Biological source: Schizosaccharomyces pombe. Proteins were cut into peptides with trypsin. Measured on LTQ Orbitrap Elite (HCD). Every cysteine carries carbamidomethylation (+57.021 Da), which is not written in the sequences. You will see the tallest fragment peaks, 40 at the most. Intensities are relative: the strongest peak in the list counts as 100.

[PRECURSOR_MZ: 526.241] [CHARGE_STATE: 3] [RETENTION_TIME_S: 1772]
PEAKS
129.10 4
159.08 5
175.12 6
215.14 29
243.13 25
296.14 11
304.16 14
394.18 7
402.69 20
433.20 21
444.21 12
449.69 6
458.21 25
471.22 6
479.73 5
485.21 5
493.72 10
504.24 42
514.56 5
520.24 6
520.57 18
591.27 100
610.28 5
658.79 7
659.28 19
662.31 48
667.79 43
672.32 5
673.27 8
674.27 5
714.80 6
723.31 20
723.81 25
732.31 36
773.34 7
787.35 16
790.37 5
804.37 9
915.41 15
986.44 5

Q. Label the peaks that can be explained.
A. y1 +R at 175.12; y2 +E at 304.16; y3 +E at 433.20; y4 +A at 504.24; y5 +S at 591.27; y5++ at 296.14; y6 +A at 662.31; y7 +Q at 790.37; y11++ at 610.28; y12++ +D at 667.79; y13++ +E at 732.31; b2 +LE at 243.13; b6 at 672.32; b7 +D at 787.35; b7++ at 394.18; b8 +Q at 915.41; b8++ at 458.21; b9 +A at 986.44; b9++ at 493.72; y7-NH3 at 773.34; y12-H2O++ at 658.79; y12-NH3++ at 659.28; y13-H2O++ at 723.31; y13-NH3++ at 723.81; b8-NH3++ at 449.69; b9-NH3++ at 485.21; a2 at 215.14; parent-H2O+++ at 520.24; parent-NH3+++ at 520.57; internal-AS at 159.08

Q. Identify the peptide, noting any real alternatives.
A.
1. LEDKGEDQASAEER - near certain, 99%

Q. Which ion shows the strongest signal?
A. The ion at m/z 591.27 is y5, corresponding to the last 5 residues (SAEER), charge 1+.

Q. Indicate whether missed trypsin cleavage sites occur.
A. After K4; 1 in total.

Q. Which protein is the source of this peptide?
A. Uncharacterized J domain-containing protein C4H3.01 (SPAC4H3.01, Q10209), residues 284 to 297.